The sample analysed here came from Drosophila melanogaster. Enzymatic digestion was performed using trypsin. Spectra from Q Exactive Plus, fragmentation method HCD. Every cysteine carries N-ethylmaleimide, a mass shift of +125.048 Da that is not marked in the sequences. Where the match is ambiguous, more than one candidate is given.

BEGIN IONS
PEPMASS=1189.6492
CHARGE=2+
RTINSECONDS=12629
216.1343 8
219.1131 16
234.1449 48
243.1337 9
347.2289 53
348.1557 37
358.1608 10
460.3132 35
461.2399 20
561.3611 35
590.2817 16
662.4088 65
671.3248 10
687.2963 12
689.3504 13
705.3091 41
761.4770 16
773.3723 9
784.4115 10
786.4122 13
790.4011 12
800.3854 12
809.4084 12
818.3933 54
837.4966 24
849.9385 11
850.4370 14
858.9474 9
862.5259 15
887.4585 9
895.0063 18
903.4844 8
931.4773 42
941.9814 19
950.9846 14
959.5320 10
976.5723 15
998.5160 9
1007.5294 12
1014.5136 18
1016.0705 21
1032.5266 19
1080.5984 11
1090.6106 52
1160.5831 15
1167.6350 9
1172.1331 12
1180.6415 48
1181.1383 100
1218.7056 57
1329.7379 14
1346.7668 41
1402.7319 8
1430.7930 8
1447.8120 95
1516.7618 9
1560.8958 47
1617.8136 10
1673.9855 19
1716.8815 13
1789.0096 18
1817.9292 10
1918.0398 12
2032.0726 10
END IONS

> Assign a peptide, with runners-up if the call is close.
- FAELEDLLTQKNNTVTTLLSK: very high

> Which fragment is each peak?
y2-H2O (216.1343); b2 (219.1131); y2 (234.1449); internal EL (243.1337); y3 (347.2289); b3 (348.1557); internal LED (358.1608); y4 (460.3132); b4 (461.2399); y5 (561.3611); b5 (590.2817); y6 (662.4088); b6-H2O (687.2963); b6 (705.3091); y7 (761.4770); a7 (790.4011); b7-H2O (800.3854); b14++ (809.4084); b7 (818.3933); y15++ (837.4966); b15-H2O++ (849.9385); b15-NH3++ (850.4370); b15++ (858.9474); y8 (862.5259); y16++ (895.0063); a8 (903.4844); b8 (931.4773); b17-H2O++ (950.9846); y17++ (959.5320); y9 (976.5723); b18-H2O++ (1007.5294); b9-H2O (1014.5136); y18++ (1016.0705); b9 (1032.5266); y19++ (1080.5984); y10 (1090.6106); b10 (1160.5831); parent-H2O++ (1180.6415); parent-NH3++ (1181.1383); y11 (1218.7056); y12-NH3 (1329.7379); y12 (1346.7668); b12 (1402.7319); y13-NH3 (1430.7930); y13 (1447.8120); b13 (1516.7618); y14 (1560.8958); b14 (1617.8136); y15 (1673.9855); b15 (1716.8815); y16 (1789.0096); b16 (1817.9292); y17 (1918.0398); b18 (2032.0726)

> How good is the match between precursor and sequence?
+4.1 ppm, based on a calculated m/z of 1189.6443.

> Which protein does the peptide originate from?
Nucleoprotein TPR (Mgtor, A1Z8P9), residues 582 to 602 (not unique: other genes encoding it, 1).

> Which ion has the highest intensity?
That peak, m/z 1181.1383, is parent-NH3++: the whole peptide after loss of ammonia.

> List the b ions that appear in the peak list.
b2, b3, b4, b5, b6, b7, b8, b9, b10, b12, b13, b14, b15, b16 and b18.